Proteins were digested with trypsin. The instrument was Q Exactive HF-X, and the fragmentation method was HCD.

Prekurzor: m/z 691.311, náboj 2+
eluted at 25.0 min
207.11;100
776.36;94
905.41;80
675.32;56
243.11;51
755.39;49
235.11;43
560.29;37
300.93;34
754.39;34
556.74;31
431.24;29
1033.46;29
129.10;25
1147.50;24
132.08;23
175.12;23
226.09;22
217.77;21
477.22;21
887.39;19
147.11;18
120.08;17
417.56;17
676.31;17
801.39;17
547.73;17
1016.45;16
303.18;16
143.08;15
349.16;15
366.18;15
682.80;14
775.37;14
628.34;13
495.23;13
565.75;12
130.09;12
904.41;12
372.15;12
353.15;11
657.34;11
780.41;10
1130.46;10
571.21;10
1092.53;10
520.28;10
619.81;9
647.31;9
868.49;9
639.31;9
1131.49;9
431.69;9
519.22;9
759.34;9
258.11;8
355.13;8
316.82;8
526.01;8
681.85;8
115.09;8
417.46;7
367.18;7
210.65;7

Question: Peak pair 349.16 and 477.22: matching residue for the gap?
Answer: The gap equals 128.06 and corresponds to glutamine (Q), which has a residue mass of 128.06.

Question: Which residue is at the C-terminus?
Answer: Arginine, R.

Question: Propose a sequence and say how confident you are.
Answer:
#1 SFNQETN[Deamidated]EQQR [99%]

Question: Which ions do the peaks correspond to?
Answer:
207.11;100 [a2]
776.36;94 [y6]
905.41;80 [y7]
675.32;56 [y5]
243.11;51 [int NQ]
755.39;49 [unassigned]
235.11;43 [b2]
560.29;37 [y4]
300.93;34 [unassigned]
754.39;34 [unassigned]
556.74;31 [unassigned]
431.24;29 [y3]
1033.46;29 [y8]
129.10;25 [unassigned]
1147.50;24 [y9]
132.08;23 [unassigned]
175.12;23 [y1]
226.09;22 [unassigned]
217.77;21 [unassigned]
477.22;21 [b4]
887.39;19 [y7-H2O]
147.11;18 [unassigned]
120.08;17 [imm. F]
417.56;17 [unassigned]
676.31;17 [unassigned]
801.39;17 [unassigned]
547.73;17 [unassigned]
1016.45;16 [y8-NH3]
303.18;16 [y2]
143.08;15 [unassigned]
349.16;15 [b3]
366.18;15 [unassigned]
682.80;14 [precursor-NH3 2+]
775.37;14 [unassigned]
628.34;13 [unassigned]
495.23;13 [unassigned]
565.75;12 [y9-NH3 2+]
130.09;12 [unassigned]
904.41;12 [unassigned]
372.15;12 [unassigned]
353.15;11 [unassigned]
657.34;11 [unassigned]
780.41;10 [unassigned]
1130.46;10 [unassigned]
571.21;10 [unassigned]
1092.53;10 [unassigned]
520.28;10 [unassigned]
619.81;9 [unassigned]
647.31;9 [unassigned]
868.49;9 [unassigned]
639.31;9 [unassigned]
1131.49;9 [unassigned]
431.69;9 [unassigned]
519.22;9 [unassigned]
759.34;9 [y6-NH3]
258.11;8 [int QE]
355.13;8 [unassigned]
316.82;8 [unassigned]
526.01;8 [unassigned]
681.85;8 [unassigned]
115.09;8 [unassigned]
417.46;7 [unassigned]
367.18;7 [unassigned]
210.65;7 [unassigned]

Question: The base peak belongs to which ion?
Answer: Peak m/z 207.11 -> a2: the first 2 residues (SF), charge 1+, minus CO.